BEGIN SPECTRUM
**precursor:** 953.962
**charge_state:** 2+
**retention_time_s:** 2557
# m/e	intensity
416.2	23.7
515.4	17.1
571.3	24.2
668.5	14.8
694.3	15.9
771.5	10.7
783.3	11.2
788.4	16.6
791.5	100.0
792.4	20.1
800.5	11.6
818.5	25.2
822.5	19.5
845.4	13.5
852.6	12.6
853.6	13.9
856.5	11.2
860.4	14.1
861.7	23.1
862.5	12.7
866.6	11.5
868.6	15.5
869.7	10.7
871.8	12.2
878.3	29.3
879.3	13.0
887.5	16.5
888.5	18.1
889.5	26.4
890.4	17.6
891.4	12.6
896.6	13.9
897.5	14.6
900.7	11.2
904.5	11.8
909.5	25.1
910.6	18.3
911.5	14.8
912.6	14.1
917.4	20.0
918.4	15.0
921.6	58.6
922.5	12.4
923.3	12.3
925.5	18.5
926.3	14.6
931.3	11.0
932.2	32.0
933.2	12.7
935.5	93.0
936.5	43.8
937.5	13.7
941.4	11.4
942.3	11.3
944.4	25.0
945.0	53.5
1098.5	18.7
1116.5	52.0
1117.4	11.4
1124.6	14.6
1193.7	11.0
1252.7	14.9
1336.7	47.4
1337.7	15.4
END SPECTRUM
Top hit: SPSPSDPDYGLPPLAGHSL
Conf.: very high, 99%
Mods: none; Monoisotopic mass: 1905.9109 Da; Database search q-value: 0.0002; Precursor neutral mass: 1905.909 Da; Termini: one end was not made by the enzyme; Residues the ladder does not order: S1-S3, P4-D6, Y9-G10, P13-L19
Peak labels: 694.3 -> y7, 791.5 -> y8 +P, 904.5 -> y9 +L, 1124.6 -> y11 +YG, 1336.7 -> y13 +PD, 818.5 -> y16 2+ +PSD, 571.3 -> b6, 668.5 -> b7 +P, 783.3 -> b8 +D, 1116.5 -> b11 +YGL, 1098.5 -> b11-H2O, 945.0 -> parent-H2O 2+, 792.4 -> y8 isotope, 1117.4 -> b11 isotope, 1337.7 -> y13 isotope

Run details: Sample details: run type: standard; material: synthetic tryptic peptide pool. The mass spectrometer used was Orbitrap Fusion ETD, with CID as the fragmentation method. Fragments were measured at unit resolution, so match them within 0.5 m/z. Sample: chemically synthesised peptides.